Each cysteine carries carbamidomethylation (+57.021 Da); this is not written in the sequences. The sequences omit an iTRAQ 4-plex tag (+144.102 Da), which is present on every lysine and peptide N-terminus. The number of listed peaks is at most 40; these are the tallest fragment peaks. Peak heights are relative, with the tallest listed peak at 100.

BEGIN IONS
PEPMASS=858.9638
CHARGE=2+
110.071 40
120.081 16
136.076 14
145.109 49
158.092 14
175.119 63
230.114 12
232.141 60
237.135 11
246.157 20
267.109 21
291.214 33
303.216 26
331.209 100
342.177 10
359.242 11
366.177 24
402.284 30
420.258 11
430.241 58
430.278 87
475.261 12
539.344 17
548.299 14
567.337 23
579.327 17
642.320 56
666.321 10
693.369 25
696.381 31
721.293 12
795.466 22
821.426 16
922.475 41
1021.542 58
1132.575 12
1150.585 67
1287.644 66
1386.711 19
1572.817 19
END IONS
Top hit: SVVHEVTQAFAAASR (99%)
Chemical formula: C72[13C]3H121N22[15N]O23; Backbone bonds with an ion: 11 of 14; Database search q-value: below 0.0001; Species: Mus musculus
Peak assignments: H immonium 110.07, F immonium 120.08, intact tag 145.11, y1-NH3 158.09, y1 175.12, int(TQ) 230.11, b1 232.14, int(VH) 237.14, int(HE) 267.11, a2 303.22, b2 331.21, int(VHE) 366.18, a3 402.28, b3 430.28, y5 475.26, a4 539.34, b9++ 548.30, b4 567.34, y7 693.37, b5 696.38, y8 821.43, y9 922.48, y10 1021.54, y11-H2O 1132.58, y11 1150.59, y12 1287.64, y13 1386.71

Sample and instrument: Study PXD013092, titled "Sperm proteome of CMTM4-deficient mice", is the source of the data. Organism(s): Mus musculus. Proteolysis was carried out with trypsin. Data were collected on Q Exactive.